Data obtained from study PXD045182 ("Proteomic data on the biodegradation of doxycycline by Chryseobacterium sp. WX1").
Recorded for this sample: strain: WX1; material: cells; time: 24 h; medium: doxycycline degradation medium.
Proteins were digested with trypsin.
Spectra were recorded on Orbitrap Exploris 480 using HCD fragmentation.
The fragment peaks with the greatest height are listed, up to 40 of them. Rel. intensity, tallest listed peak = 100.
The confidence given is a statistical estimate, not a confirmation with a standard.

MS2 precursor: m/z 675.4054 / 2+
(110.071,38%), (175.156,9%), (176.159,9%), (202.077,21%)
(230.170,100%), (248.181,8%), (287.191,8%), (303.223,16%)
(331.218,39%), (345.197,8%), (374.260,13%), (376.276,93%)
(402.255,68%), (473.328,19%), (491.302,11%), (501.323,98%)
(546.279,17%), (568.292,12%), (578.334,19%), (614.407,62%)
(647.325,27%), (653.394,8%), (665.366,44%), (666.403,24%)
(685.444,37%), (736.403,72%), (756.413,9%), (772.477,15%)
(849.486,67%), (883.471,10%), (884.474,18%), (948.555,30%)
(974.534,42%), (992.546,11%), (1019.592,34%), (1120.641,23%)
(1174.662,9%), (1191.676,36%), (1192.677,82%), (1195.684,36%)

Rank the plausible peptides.
[TMT6plex]-TAVIASSDK[TMT6plex] (99%)

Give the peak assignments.
tag ion 230.170 | b3 501.323 | y1 376.276 | y5 736.403 | b2 402.255 | y6 849.486 | b4 614.407 | y4 665.366 | b8 974.534 | b1 331.218 | b5 685.444 | y8 1019.592 | y7 948.555 | p-H2O^2 666.403 | a3 473.328 | y3 578.334 | a1 303.223 | b6 772.477 | a2 374.260 | y2 491.302